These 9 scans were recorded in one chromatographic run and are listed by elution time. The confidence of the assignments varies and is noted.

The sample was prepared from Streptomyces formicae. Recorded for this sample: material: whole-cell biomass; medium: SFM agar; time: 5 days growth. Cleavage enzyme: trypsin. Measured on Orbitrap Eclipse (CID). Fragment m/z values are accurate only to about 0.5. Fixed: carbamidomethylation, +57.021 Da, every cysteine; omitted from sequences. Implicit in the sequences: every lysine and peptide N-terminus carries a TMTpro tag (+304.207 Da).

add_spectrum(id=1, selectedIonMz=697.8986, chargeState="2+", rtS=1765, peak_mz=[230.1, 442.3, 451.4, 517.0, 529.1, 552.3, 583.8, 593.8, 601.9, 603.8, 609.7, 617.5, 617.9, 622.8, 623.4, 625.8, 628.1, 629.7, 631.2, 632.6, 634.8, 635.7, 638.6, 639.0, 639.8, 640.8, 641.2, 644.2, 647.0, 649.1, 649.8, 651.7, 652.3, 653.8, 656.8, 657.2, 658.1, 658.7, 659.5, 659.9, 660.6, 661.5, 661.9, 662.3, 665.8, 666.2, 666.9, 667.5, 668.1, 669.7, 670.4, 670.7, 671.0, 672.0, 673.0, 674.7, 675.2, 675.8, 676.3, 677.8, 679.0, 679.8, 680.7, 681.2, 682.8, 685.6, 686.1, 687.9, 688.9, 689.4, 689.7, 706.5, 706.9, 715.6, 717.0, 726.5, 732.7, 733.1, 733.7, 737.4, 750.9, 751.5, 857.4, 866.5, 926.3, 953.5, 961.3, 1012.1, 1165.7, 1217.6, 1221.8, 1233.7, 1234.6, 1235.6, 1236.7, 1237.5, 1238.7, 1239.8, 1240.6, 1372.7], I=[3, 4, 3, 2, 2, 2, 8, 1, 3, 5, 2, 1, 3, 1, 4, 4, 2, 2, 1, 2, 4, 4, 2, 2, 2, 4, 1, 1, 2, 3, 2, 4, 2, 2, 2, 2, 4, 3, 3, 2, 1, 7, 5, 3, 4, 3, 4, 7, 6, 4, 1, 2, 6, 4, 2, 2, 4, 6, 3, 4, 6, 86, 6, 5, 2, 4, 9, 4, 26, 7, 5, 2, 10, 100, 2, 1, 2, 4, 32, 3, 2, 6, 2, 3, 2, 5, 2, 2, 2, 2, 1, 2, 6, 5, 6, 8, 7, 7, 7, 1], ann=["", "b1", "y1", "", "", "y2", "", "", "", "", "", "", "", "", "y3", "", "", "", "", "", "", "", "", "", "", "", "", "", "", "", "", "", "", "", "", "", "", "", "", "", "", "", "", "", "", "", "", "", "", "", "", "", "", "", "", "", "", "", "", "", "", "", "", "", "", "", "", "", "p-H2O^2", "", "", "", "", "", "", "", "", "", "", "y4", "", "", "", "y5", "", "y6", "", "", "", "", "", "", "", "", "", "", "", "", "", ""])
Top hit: HSENATK, 90%
Calculated monoisotopic mass: 1393.7811 Da
Taxon: Streptomyces formicae
Precursor neutral mass: 1393.783 Da

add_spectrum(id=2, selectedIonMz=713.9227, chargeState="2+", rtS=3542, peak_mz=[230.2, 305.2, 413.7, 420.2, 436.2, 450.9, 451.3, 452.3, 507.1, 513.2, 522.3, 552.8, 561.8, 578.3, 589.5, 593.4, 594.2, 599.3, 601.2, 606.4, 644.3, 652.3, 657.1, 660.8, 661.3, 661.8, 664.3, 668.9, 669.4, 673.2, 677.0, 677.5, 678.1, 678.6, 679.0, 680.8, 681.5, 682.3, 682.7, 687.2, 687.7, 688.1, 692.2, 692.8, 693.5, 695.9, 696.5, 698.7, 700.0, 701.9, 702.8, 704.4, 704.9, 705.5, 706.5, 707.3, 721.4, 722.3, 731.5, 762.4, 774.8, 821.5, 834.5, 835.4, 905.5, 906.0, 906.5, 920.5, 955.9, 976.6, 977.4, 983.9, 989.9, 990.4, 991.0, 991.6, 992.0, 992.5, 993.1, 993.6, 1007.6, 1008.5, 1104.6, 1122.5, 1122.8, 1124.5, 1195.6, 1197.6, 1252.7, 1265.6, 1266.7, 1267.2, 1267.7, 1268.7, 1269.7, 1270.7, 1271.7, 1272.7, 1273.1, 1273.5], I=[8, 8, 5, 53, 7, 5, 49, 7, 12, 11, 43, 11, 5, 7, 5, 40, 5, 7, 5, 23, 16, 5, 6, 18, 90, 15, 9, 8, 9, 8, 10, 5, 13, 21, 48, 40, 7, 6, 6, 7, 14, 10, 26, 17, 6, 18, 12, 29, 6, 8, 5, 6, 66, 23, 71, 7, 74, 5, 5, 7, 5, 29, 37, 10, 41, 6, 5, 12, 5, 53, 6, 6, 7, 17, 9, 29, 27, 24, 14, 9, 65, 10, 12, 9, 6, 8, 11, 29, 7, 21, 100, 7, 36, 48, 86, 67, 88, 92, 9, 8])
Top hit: no reliable match
Precursor neutral mass: 1425.831 Da

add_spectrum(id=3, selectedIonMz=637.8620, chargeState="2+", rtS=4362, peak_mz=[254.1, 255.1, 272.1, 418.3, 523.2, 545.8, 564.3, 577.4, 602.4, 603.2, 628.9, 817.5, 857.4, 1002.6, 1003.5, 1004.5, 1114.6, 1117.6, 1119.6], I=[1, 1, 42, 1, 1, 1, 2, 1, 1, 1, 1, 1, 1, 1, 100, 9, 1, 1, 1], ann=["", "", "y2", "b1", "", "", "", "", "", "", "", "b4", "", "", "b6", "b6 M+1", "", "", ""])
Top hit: LWNVADPR, 75%
Precursor neutral mass: 1273.709 Da

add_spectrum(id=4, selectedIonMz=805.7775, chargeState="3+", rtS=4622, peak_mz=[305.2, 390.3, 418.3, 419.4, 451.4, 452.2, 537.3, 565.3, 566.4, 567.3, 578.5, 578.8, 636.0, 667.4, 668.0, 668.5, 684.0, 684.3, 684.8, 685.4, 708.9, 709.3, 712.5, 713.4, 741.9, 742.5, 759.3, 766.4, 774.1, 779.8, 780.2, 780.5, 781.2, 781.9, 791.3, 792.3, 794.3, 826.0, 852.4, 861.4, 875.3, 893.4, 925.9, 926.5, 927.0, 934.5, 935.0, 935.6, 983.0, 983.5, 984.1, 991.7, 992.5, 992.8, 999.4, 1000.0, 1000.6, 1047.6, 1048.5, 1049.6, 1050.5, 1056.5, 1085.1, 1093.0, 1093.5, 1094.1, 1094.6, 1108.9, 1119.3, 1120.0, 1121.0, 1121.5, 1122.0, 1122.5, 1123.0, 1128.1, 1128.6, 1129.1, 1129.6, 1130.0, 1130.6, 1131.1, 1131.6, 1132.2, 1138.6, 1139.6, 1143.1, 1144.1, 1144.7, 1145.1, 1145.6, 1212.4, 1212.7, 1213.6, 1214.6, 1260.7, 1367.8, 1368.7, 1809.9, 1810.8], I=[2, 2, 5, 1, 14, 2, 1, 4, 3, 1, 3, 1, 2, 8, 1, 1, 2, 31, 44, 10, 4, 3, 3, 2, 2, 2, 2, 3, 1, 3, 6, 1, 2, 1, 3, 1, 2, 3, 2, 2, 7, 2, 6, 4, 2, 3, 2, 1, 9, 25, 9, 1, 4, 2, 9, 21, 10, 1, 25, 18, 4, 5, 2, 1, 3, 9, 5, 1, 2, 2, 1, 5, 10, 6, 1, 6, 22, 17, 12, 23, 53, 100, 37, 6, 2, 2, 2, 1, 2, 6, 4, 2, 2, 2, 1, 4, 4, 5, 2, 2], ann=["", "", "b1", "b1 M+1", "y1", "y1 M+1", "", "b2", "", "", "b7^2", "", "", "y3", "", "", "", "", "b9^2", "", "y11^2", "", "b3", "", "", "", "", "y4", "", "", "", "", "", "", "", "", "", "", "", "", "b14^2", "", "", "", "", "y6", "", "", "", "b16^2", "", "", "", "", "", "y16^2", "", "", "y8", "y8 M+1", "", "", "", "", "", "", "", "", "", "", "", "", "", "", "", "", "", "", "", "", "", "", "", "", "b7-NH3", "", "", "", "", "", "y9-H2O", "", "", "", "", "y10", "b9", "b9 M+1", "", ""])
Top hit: LFFGTERPDGGPAVTDK, 99%
Calculated monoisotopic mass: 2414.3091 Da
Taxon: Streptomyces formicae
Precursor neutral mass: 2414.311 Da

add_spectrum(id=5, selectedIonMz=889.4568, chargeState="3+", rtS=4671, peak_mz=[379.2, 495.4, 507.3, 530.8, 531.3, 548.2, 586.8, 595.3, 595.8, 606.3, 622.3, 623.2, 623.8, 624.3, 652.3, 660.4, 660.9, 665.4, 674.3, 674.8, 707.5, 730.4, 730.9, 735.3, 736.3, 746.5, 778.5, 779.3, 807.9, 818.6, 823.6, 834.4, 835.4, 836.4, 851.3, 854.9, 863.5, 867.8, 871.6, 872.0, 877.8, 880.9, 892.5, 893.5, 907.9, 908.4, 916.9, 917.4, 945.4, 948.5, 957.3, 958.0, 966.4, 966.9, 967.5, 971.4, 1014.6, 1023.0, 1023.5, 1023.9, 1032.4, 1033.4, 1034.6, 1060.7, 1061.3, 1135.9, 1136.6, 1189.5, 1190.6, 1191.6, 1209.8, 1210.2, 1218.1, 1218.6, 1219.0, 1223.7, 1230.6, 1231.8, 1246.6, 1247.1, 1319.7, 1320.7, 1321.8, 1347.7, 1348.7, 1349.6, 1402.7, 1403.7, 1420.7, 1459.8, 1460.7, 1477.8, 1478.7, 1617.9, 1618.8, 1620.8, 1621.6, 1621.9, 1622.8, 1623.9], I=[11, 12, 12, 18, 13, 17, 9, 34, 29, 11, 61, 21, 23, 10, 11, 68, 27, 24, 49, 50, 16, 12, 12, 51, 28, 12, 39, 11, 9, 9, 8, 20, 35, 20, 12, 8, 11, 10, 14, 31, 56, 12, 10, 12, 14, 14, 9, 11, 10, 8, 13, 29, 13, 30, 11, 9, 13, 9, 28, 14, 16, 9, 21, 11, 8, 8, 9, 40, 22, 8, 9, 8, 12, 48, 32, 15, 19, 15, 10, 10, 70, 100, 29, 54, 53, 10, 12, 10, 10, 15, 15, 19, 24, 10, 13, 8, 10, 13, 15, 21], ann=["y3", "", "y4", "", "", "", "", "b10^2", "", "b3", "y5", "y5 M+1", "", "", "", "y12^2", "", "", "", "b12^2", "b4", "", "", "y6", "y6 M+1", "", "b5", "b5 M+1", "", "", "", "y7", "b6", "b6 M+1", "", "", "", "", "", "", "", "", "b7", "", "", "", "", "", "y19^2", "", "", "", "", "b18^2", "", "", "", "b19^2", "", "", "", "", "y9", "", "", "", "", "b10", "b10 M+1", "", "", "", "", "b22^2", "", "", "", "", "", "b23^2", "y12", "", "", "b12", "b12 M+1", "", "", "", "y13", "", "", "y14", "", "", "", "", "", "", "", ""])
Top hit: ETATAGGPAEGTPSTSLVLDQFGR, 99%
Calculated monoisotopic mass: 2665.3520 Da
Taxon: Streptomyces formicae
Precursor neutral mass: 2665.349 Da

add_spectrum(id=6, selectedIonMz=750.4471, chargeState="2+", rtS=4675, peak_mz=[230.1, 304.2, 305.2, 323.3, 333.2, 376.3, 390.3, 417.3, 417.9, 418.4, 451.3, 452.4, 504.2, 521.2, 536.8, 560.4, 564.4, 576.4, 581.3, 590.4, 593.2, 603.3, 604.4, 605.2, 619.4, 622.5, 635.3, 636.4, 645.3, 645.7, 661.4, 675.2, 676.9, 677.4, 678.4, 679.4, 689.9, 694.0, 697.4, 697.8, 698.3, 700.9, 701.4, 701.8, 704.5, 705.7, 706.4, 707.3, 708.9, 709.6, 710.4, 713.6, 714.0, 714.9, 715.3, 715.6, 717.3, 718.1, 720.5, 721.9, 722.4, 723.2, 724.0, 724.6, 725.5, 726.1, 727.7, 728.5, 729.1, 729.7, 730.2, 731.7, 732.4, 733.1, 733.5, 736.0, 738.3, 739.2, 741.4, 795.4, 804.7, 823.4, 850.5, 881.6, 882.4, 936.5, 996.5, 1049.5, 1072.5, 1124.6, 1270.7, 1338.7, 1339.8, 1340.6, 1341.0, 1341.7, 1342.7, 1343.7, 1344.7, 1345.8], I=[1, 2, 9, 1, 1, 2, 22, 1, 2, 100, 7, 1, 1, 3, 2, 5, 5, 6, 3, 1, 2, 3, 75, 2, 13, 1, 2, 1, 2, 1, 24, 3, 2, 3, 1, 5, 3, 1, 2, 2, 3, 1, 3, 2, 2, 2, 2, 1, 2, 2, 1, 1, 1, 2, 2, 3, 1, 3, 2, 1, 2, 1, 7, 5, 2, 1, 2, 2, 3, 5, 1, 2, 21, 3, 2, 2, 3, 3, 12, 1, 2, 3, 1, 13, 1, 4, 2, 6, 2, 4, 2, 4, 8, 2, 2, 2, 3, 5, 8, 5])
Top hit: no peptide assigned
Precursor neutral mass: 1498.880 Da

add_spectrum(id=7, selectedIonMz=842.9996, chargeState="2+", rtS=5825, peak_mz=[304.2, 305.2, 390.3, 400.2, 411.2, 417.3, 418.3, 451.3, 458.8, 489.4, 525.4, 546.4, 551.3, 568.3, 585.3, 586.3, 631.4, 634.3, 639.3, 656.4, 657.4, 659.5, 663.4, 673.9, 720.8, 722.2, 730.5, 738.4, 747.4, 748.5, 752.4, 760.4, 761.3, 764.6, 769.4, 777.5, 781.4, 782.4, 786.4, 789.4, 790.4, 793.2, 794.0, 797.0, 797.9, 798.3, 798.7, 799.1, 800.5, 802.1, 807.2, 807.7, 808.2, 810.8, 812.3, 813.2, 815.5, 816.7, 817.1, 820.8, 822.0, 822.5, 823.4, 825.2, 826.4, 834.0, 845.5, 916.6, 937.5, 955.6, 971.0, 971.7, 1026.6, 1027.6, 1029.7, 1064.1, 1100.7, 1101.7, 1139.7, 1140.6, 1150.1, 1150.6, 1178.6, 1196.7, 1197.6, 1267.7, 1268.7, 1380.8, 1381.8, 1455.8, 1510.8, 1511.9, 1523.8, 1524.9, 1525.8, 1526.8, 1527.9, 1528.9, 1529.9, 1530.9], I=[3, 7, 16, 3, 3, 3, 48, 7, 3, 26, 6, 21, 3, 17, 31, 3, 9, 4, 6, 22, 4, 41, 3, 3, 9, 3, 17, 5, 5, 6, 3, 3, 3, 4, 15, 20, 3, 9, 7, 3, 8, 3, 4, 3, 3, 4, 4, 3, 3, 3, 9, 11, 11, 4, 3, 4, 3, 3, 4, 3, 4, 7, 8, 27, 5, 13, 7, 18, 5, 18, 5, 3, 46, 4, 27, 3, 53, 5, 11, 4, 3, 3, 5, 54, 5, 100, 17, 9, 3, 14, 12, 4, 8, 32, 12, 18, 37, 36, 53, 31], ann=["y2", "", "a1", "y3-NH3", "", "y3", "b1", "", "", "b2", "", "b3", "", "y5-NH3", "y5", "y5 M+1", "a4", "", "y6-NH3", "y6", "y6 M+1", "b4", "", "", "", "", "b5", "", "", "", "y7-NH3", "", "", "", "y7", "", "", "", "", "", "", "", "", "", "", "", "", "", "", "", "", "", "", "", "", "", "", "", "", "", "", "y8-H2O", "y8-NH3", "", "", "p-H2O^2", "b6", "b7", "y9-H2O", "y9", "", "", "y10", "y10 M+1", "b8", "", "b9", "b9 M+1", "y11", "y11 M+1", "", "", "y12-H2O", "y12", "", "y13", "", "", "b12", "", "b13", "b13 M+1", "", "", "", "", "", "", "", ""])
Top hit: LAGIADALAPALER, 99%
Calculated monoisotopic mass: 1683.9844 Da
Taxon: Streptomyces formicae
Precursor neutral mass: 1683.985 Da

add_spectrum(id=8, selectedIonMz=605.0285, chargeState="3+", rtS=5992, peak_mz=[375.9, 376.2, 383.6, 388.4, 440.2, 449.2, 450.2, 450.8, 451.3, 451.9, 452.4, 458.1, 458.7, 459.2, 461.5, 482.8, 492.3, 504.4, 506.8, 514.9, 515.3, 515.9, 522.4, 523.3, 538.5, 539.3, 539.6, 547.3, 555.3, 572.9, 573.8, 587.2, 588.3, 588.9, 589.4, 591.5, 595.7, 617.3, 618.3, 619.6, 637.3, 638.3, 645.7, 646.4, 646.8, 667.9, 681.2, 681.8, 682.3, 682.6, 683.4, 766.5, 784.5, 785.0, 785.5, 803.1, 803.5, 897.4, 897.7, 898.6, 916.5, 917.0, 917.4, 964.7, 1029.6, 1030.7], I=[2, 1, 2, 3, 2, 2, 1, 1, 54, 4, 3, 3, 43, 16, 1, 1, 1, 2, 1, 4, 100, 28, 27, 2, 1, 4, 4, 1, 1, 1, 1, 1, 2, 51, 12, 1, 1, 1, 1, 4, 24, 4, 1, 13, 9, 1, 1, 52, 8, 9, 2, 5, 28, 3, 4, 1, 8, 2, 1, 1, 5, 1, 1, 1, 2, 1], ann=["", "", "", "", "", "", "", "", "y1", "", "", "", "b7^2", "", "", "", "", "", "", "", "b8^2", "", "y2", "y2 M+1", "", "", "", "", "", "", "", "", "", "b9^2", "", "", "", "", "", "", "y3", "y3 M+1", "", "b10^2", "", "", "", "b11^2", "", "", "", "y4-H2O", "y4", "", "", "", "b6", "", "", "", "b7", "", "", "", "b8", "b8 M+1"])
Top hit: AAAVADLLFDAK, 99%
Calculated monoisotopic mass: 1812.0642 Da
Taxon: Streptomyces formicae
Precursor neutral mass: 1812.064 Da

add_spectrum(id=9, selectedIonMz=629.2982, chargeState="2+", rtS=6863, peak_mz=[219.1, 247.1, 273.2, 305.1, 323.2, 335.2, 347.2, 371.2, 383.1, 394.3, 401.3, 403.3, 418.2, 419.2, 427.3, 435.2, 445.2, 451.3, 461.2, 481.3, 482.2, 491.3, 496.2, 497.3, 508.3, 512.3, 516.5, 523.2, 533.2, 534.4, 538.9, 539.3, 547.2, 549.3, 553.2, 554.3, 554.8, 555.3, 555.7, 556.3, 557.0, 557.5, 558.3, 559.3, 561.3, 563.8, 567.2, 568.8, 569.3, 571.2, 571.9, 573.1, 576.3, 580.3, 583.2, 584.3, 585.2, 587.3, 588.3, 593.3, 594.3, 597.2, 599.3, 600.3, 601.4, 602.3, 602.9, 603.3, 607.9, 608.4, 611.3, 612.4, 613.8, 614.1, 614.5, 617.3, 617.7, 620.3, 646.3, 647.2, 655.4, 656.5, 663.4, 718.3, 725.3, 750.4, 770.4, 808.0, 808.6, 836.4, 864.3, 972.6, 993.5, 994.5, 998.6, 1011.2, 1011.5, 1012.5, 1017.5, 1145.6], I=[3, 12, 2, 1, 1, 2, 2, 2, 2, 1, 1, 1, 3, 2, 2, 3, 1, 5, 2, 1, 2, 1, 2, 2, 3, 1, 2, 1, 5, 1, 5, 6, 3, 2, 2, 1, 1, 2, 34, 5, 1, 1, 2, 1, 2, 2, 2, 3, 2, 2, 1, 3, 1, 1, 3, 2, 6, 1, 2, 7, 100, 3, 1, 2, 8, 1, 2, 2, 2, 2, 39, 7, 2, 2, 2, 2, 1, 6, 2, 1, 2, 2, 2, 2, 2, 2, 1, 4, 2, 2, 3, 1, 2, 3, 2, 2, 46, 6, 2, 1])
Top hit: no confident match
Precursor neutral mass: 1256.582 Da